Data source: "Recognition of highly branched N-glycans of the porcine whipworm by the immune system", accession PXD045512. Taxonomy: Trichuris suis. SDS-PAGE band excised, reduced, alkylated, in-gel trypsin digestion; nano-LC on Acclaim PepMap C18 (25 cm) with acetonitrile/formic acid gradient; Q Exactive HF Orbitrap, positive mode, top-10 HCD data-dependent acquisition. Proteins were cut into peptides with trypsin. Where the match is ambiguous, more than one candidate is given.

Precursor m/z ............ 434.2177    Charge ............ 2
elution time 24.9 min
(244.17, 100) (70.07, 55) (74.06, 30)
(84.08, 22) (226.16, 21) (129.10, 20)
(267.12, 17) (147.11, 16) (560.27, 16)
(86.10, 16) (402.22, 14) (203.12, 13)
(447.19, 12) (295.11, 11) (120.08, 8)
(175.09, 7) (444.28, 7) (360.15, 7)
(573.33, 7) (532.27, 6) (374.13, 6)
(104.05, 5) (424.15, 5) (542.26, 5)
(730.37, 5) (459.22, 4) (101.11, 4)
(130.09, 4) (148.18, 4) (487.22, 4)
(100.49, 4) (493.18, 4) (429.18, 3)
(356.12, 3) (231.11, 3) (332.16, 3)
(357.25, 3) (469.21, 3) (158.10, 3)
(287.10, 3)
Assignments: y1 +K (147.11), y2 +P (244.17), y3 +I (357.25), y4 +S (444.28), y5 +E (573.33), b2 +M[Oxidation]F (295.11), b3 +E (424.15), y1-H2O (129.10), y1-NH3 (130.09), y2-H2O (226.16), b2-CH4SO (231.11), b3-CH4SO (360.15), b4-CH4SO (447.19), b4-H2O (493.18), b5-CH4SO (560.27), a2 (267.12), precursor-CH4SO++ (402.22), imm. P (70.07), imm. K-NH3 (84.08), imm. L/I (86.10), imm. K (101.11), imm. M (104.05), imm. F (120.08)
Hits:
- M[Oxidation]FESIPK (99%)
Modified residues: oxidation on M1; Formula: C39H62N8O12S; Calculated mass: 866.4208 Da; Error: +0.1 ppm; Explained intensity: 78%; Precursor neutral mass: 866.421 Da; Order not fixed by the main ion series: M1-F2